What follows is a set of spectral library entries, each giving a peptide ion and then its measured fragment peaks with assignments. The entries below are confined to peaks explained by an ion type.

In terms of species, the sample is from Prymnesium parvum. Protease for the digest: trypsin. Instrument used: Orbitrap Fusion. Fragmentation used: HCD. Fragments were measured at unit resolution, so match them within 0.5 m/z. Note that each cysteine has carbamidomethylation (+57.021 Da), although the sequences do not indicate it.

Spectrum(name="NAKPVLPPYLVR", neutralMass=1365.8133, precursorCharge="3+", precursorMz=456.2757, mz_array=[647.4, 175.1, 623.4, 510.3, 550.3, 744.4, 158.1, 624.3, 372.8, 324.3, 387.3, 136.1, 186.1, 411.4, 274.1, 314.1, 551.4], intensity_array=[100, 38, 35, 29, 24, 20, 19, 18, 17, 17, 15, 12, 11, 10, 10, 9, 9], ion=["y5", "y1", "b6", "b5", "y4", "y6", "a2 or y1-NH3", "b6 M+1", "y6(2+)", "y5(2+)", "y3", "imm Y", "b2", "b4", "y2", "b3", "y4 M+1"])
Probability: 99%